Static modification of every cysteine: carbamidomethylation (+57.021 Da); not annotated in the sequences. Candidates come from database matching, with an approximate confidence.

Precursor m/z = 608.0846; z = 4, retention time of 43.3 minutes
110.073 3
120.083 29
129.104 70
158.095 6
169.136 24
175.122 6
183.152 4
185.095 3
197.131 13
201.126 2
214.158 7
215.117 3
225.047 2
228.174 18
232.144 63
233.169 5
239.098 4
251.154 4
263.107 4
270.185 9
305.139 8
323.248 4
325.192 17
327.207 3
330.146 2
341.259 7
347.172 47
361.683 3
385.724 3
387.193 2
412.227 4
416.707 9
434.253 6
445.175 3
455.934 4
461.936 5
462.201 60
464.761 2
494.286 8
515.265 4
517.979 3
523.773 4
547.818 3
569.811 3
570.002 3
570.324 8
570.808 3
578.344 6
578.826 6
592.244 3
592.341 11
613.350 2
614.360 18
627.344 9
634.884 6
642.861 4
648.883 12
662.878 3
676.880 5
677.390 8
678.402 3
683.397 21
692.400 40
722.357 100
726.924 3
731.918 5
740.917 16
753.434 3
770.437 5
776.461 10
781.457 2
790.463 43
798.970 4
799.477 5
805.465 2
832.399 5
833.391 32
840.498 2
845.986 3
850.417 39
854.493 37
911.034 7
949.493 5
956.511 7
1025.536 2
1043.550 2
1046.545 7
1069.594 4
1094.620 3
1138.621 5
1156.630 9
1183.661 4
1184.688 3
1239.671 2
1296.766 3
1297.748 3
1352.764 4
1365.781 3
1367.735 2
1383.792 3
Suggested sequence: VKLGTDYRLHLSPVQIFDDGR
Conf.: very strong, 99%
Modifications: none | Formula: C109H173N31O32 | Monoisotopic mass: 2428.2863 Da | Share of listed intensity explained: 74% | Protein match: T-cell surface protein tactile (CD96, P40200) | Position in protein: 223-243 | Protein's organism: Homo sapiens | Precursor neutral mass: 2428.309 Da | Residues the ladder does not order: V1-K2, G4-D6, Y7-H10
Assigned peaks: Imm-H at 110.073 | Imm-F at 120.083 | y1-NH3 at 158.095 | internal PV-CO at 169.136 | y1 at 175.122 | internal SP at 185.095 | internal PV at 197.131 | internal LS at 201.126 | y2-NH3 at 215.117 | b2 at 228.174 | y2 at 232.144 | internal LH at 251.154 | internal FD at 263.107 | y5(2+) at 305.139 | b3-H2O at 323.248 | internal PVQ at 325.192 | y3-NH3 at 330.146 | b3 at 341.259 | y3 at 347.172 | y6(2+) at 361.683 | internal LGTD at 387.193 | internal SPVQ at 412.227 | y7-H2O(2+) at 416.707 | y4-NH3 at 445.175 | b12(3+) at 461.936 | y4 at 462.201 | b13(3+) at 494.286 | y9-NH3(2+) at 515.265 | y9(2+) at 523.773 | b15(3+) at 570.002 | internal YRLH at 570.324 | y5-NH3 at 592.244 | b10(2+) at 592.341 | b6 at 614.360 | b11(2+) at 648.883 | b12-H2O(2+) at 683.397 | b12(2+) at 692.400 | y6 at 722.357 | b13-H2O(2+) at 731.918 | b14-H2O(2+) at 781.457 | b14(2+) at 790.463 | y7-H2O at 832.399 | y7-NH3 at 833.391 | b15-NH3(2+) at 845.986 | y7 at 850.417 | b15(2+) at 854.493 | b16(2+) at 911.034 | y8 at 949.493 | y9 at 1046.545 | y20-H2O(2+) at 1156.630 | b11 at 1296.766 | b12-H2O at 1365.781 | b12 at 1383.792

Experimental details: The material is from Homo sapiens. Proteins were subjected to digestion with trypsin. Method used for fragmentation: HCD.